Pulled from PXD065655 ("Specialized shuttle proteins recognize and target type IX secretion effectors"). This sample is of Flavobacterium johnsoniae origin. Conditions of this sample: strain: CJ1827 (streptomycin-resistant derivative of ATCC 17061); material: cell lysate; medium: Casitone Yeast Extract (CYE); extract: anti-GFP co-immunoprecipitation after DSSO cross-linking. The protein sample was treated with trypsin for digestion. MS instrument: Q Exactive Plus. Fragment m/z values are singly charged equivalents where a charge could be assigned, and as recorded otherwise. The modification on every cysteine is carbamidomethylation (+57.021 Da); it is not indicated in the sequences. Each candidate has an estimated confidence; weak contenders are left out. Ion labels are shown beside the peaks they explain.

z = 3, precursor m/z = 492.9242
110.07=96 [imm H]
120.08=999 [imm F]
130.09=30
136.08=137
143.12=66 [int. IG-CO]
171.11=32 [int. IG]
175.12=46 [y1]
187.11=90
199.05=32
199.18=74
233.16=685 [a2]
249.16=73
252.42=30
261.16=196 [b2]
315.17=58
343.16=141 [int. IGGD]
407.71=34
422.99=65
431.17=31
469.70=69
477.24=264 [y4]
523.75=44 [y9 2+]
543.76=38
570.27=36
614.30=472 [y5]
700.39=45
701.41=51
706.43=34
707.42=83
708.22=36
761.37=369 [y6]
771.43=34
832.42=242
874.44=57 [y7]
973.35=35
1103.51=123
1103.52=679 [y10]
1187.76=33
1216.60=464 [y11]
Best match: FLIGGDLFHSTNR (confidence 0.99)
Theoretical neutral mass: 1475.7521 Da
Precursor mass error: -0.9 ppm
Intensity explained: 75%
Protein: TonB-dependent siderophore receptor (Fjoh_4221, A5FC34)
Position in protein: 452-464
Protein's organism: Flavobacterium johnsoniae
Precursor neutral mass: 1475.751 Da
Order not shown by the fragments: F1-L2, G5-D6, S10-N12